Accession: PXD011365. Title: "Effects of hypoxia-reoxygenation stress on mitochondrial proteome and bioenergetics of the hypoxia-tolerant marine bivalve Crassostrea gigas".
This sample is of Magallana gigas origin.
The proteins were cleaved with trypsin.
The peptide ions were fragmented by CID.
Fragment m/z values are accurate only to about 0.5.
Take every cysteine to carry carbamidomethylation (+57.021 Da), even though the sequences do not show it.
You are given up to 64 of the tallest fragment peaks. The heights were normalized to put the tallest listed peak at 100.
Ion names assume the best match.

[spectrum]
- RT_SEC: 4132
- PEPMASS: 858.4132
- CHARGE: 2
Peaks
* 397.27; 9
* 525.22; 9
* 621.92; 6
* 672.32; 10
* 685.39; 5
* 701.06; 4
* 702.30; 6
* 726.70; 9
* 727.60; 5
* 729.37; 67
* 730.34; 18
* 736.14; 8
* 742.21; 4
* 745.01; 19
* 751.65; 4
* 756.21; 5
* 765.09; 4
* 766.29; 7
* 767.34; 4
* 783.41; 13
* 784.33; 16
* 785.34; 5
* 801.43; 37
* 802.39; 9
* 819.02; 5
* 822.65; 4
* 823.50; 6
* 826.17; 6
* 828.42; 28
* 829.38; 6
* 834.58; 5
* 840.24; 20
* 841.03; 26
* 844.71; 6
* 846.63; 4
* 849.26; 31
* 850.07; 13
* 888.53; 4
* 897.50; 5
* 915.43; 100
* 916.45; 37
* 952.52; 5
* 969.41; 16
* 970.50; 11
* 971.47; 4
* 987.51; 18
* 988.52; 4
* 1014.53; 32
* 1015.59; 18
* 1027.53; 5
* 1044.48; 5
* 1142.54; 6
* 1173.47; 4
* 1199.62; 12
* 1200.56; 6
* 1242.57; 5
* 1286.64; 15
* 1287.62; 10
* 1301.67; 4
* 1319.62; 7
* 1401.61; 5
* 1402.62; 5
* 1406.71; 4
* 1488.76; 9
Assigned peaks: {"397.27": "y3", "525.22": "y4", "672.32": "y5", "685.39": "b7-NH3", "702.30": "b7", "729.37": "y6", "730.34": "y6 isotope", "745.01": "y14++", "783.41": "b8-H2O", "784.33": "b8-NH3", "785.34": "b8-NH3 isotope", "801.43": "b8", "802.39": "b8 isotope", "828.42": "y7", "829.38": "y7 isotope", "849.26": "parent-H2O++", "888.53": "b9", "897.50": "y8-H2O", "915.43": "y8", "916.45": "y8 isotope", "969.41": "b10-H2O", "987.51": "b10", "988.52": "b10 isotope", "1014.53": "y9", "1015.59": "y9 isotope", "1027.53": "b11-NH3", "1044.48": "b11", "1142.54": "y10", "1173.47": "b12-H2O", "1199.62": "y11", "1200.56": "y11 isotope", "1286.64": "y12", "1287.62": "y12 isotope", "1301.67": "b13-H2O", "1319.62": "b13", "1401.61": "y13", "1402.62": "y13 isotope", "1406.71": "b14", "1488.76": "y14"}
Candidates, best first:
1) INSDSGQVSVGFQSYK	confident
PTMs: none
Monoisotopic mass: 1714.8162 Da
Mass error: -2.6 ppm
Backbone bonds with an ion: 13 of 15
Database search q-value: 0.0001
Order not fixed by the main ion series: I1-N2, Y15-K16